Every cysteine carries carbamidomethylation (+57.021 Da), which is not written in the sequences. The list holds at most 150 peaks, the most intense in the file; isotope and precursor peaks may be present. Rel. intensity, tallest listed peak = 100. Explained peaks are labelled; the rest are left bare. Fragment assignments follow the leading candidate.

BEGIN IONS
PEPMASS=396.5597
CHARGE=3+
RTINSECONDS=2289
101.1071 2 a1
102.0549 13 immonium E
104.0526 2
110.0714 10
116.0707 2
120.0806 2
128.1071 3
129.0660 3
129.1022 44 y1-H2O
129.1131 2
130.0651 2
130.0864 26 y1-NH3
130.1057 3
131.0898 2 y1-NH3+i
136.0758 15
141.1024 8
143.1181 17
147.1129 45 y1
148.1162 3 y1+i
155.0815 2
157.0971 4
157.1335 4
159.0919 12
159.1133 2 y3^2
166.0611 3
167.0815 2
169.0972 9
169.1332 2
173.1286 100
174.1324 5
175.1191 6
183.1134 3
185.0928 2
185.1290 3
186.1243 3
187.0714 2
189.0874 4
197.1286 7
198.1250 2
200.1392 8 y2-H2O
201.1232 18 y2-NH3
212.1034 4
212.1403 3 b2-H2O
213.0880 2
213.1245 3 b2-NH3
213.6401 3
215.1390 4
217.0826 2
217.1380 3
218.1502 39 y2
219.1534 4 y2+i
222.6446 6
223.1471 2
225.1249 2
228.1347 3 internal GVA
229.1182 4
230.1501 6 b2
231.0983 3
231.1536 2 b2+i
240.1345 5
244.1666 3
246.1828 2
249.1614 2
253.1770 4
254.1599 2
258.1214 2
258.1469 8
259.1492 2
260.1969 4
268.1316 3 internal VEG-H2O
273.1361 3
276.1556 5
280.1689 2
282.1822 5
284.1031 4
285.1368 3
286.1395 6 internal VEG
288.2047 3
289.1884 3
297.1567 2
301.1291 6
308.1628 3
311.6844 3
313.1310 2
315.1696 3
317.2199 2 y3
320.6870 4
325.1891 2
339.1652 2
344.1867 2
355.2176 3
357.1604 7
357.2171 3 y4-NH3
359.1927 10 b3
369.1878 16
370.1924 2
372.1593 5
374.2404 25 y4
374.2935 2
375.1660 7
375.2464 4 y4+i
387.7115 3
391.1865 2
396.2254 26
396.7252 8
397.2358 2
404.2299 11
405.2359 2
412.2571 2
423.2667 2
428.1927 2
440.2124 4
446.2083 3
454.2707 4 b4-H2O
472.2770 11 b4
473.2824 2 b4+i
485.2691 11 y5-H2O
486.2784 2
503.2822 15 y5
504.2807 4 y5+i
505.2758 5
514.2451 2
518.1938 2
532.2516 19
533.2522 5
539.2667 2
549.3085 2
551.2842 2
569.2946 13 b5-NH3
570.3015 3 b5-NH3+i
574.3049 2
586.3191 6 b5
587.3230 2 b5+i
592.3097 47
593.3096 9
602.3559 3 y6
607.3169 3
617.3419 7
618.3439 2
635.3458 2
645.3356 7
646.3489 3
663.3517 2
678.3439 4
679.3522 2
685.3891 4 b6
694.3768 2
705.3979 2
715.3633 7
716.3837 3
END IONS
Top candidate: KTEINVEGVAK (confident)
Modified residues: none; Chemical formula: C51H90N14O18; Calculated monoisotopic mass: 1186.6558 Da; Precursor error: +1.3 ppm; Explained intensity: 36%; Bonds covered: 9 of 10; Protein: Cordon-bleu protein-like 1 (COBLL1, Q53SF7); Organism: Homo sapiens; Observed mass: 1186.657 Da; Residues whose order the peaks leave open: K1-T2

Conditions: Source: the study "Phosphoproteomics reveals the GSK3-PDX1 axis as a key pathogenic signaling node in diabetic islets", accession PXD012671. The study's record names Homo sapiens and Mus musculus. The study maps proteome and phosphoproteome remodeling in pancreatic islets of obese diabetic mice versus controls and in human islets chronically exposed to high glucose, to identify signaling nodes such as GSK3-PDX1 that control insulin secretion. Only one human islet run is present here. Sample details: material: pancreatic islets. Cleavage enzyme: trypsin. Precursors were fragmented using HCD; instrument: Q Exactive.